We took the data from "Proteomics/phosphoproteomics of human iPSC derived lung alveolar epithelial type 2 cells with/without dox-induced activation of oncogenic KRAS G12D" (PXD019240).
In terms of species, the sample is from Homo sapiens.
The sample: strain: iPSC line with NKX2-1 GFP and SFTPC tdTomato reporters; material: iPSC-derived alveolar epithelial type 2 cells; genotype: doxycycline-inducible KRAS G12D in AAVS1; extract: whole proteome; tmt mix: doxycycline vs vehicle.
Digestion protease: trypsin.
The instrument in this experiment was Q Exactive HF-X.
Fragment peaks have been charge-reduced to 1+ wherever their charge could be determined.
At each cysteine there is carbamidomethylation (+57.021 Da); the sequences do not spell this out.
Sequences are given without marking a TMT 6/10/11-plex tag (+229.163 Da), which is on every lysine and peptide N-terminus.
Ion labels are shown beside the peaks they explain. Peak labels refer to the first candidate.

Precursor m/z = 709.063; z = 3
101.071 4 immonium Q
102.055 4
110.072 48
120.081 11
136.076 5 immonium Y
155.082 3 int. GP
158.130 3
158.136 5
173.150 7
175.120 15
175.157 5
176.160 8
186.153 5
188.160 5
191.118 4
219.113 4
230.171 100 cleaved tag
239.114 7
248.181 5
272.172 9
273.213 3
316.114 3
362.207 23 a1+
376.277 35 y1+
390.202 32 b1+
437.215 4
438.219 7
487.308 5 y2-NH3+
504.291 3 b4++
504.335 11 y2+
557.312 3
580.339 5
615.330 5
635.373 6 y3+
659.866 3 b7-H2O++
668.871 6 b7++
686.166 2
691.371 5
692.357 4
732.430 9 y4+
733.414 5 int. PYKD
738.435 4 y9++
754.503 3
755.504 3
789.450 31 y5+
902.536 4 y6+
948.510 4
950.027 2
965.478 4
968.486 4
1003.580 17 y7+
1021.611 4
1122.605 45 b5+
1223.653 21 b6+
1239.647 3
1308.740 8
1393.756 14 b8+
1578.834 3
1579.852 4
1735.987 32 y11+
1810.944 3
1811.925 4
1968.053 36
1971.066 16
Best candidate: CPYKDTLGPMQK
Confidence: 99%
PTMs: only the fixed ones
Elemental formula: C86[13C]12H160N19[15N]3O25S2
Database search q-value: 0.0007
Observed mass: 2124.167 Da